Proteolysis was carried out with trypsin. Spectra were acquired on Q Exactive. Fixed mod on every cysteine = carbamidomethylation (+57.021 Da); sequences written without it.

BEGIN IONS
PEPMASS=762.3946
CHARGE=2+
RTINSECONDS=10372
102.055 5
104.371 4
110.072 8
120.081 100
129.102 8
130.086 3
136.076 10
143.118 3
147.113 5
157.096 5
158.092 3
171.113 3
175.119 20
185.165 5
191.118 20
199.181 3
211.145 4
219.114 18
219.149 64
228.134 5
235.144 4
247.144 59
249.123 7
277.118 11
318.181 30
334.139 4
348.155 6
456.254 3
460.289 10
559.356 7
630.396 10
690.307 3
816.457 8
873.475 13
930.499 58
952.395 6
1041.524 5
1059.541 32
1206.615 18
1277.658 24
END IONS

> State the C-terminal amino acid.
Arginine (R).

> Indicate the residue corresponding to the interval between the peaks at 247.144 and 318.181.
It works out to 71.037, which fits alanine (A) (residue mass 71.037).

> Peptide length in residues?
Residues: 15.

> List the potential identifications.
FVAFEGGGEAVTALR
Probability: 0.99
Lower-ranked matches: -

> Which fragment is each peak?
120.081 [Imm-F], 219.149 [a2], 247.144 [b2], 930.499 [y10], 1059.541 [y11], 318.181 [b3], 1277.658 [y13], 191.118 [internal AF-CO], 175.119 [y1], 1206.615 [y12], 219.114 [internal AF], 873.475 [y9], 277.118 [internal FE], 630.396 [y6], 460.289 [y4], 816.457 [y8], 559.356 [y5], 249.123 [internal FE-CO], 348.155 [internal AFE], 1041.524 [y11-H2O], 102.055 [Imm-E], 334.139 [internal FEG], 143.118 [internal VA-CO], 171.113 [internal VA], 158.092 [y1-NH3]

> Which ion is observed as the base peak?
m/z 120.081, ion Imm-F, the immonium ion of phenylalanine.

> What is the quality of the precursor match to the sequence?
Computed m/z 762.3963, giving -2.2 ppm error.

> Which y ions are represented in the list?
y1, y4, y5, y6, y8, y9, y10, y11, y12 and y13.